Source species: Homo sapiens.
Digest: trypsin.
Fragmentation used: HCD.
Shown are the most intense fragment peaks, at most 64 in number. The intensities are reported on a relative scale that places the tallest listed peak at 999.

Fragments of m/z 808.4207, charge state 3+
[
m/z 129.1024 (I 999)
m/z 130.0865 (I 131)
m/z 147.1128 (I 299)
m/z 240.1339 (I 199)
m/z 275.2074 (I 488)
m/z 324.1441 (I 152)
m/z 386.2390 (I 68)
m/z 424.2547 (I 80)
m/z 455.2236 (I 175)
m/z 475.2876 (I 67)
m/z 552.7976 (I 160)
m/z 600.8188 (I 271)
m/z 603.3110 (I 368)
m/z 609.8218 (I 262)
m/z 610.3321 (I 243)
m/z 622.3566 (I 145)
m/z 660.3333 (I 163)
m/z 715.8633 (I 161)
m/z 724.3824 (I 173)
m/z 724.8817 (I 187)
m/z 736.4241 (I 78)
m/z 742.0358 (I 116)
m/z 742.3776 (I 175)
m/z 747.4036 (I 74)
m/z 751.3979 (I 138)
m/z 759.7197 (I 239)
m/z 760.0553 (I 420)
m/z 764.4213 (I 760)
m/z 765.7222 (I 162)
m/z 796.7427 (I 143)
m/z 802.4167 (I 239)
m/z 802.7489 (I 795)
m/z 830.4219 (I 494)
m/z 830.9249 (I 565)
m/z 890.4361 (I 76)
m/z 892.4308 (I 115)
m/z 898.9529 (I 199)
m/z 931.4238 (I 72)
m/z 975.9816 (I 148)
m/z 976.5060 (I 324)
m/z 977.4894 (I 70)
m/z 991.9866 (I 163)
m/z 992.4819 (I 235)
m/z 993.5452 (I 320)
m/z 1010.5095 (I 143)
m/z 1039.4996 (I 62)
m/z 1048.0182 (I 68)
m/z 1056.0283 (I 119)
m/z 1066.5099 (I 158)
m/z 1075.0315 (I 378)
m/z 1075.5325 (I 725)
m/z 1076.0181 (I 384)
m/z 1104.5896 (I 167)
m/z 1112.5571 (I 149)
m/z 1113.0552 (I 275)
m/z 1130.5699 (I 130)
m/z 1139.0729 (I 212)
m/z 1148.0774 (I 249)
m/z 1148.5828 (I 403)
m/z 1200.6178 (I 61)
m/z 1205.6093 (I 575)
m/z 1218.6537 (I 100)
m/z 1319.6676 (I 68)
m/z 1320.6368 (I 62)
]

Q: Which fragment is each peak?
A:
147.11: y1 +K
275.21: y2 +K
475.29: y4 +AE
622.36: y5 +F
751.40: y6 +E
993.55: y8 +NK
1205.61: y10 +PD
603.31: y10++
1319.67: y11 +N
660.33: y11++
724.38: y12++ +K
830.42: y14++ +PD
898.95: y15++ +H
991.99: y16++ +W
1056.03: y17++ +Q
1112.56: y18++ +L
1148.08: y19++ +A
765.72: y19+++
764.42: b6
976.51: b8 +PD
1104.59: b9 +K
552.80: b9++
1218.65: b10 +N
609.82: b10++
715.86: b12++ +PD
1010.51: b17++
1075.03: b18++ +E
1139.07: b19++ +K
129.10: y1-H2O
130.09: y1-NH3
386.24: y3-H2O
890.44: y15-NH3++
424.25: b4-NH3
610.33: b5-NH3
747.40: b6-NH3
1200.62: b10-H2O
600.82: b10-H2O++
1066.51: b18-NH3++
1130.57: b19-NH3++
736.42: a6
802.42: precursor-H2O+++
802.75: precursor-NH3+++
324.14: int WH
455.22: int PDKN
724.88: y12++ isotope
830.92: y14++ isotope
992.48: y16++ isotope
1075.53: b18++ isotope
1113.06: y18++ isotope
1148.58: y19++ isotope

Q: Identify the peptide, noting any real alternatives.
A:
1. KALQWHPDKNPDNKEFAEKK, high, 99%